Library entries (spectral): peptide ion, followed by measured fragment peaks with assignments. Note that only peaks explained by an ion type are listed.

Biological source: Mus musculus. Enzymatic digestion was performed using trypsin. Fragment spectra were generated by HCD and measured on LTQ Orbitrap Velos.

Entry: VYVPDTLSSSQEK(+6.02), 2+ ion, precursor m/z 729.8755
#1 '135.122' '2.3' y1-H2O
#2 '136.076' '41.9' Y immonium
#3 '153.133' '4.2' y1
#4 '169.134' '1.8' internal VP-CO
#5 '185.092' '5.1' internal PD-CO
#6 '197.129' '1.6' internal VP
#7 '213.087' '14.1' internal PD
#8 '216.098' '2.0' internal SQ
#9 '235.144' '92.2' a2
#10 '240.099' '1.5' internal QE-H2O
#11 '258.109' '2.1' internal QE
#12 '263.139' '100.0' b2
#13 '264.166' '1.4' y2-H2O
#14 '282.176' '1.3' y2
#15 '296.124' '3.6' internal PDT-H2O
#16 '314.135' '12.1' internal PDT
#17 '362.208' '3.9' b3
#18 '393.207' '2.5' y3-NH3
#19 '497.269' '8.1' y4
#20 '514.251' '1.3' internal PDTLS
#21 '540.267' '6.4' y10-H2O^2
#22 '549.274' '11.7' y10^2
#23 '584.300' '8.9' y5
#24 '598.811' '2.5' y11^2
#25 '671.330' '23.6' y6
#26 '784.416' '7.8' y7
#27 '885.464' '16.7' y8
#28 '1000.488' '14.4' y9
#29 '1097.542' '64.9' y10
#30 '1196.610' '7.4' y11
Confidence: secure, 99%

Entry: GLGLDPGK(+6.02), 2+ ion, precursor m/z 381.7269
#1 '135.123' '9.4' y1-H2O
#2 '136.106' '3.9' y1-NH3
#3 '143.118' '100.0' a2
#4 '153.133' '10.0' y1
#5 '155.082' '1.5' internal PG
#6 '171.113' '17.9' b2
#7 '192.144' '3.7' y2-H2O
#8 '210.155' '16.5' y2
#9 '213.087' '1.1' internal DP
#10 '228.135' '4.4' b3
#11 '286.140' '2.6' internal GLD
#12 '289.197' '4.8' y3-H2O
#13 '307.207' '90.6' y3
#14 '422.237' '5.4' y4
#15 '438.233' '2.8' b5-H2O
#16 '592.340' '27.8' y6
Confidence: secure, 99%